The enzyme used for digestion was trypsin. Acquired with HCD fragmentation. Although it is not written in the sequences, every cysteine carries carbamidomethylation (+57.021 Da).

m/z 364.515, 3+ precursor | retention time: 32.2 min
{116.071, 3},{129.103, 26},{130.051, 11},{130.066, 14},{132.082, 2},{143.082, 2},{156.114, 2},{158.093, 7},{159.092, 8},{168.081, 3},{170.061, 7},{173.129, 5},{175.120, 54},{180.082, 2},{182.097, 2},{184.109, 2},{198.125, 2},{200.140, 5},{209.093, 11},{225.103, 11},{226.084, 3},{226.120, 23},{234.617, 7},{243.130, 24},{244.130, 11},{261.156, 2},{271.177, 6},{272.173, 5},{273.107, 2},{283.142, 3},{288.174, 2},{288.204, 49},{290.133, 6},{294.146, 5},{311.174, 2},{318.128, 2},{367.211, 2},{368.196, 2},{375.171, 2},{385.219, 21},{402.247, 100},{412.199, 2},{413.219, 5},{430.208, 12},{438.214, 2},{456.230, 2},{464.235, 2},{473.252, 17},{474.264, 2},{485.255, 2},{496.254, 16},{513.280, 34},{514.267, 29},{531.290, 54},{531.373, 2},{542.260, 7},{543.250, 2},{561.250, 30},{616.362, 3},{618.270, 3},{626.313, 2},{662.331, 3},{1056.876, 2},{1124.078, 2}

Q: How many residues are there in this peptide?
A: Length: 8 residues.

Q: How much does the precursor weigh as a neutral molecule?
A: In daltons, 1090.523, from (m/z − 1.00728) × 3.

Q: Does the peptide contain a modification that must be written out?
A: None.

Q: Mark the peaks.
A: 175.120 = y1, 288.204 = y2, 402.247 = y3, 531.290 = y4, 662.331 = y5, 244.130 = b2, 430.208 = b3, 561.250 = b4, 158.093 = y1-NH3, 271.177 = y2-NH3, 385.219 = y3-NH3, 513.280 = y4-H2O, 514.267 = y4-NH3, 226.120 = b2-H2O, 412.199 = b3-H2O, 290.133 = int WM-CO, 318.128 = int WM, 159.092 = imm(W)

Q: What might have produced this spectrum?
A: DKWMENLR - confident, 99%

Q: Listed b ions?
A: b2, b3 and b4.

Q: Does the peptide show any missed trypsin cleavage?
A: The number of missed sites is 1: after K2.

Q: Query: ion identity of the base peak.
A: The peak at m/z 402.247 is y3: the last 3 residues (NLR), charge 1+.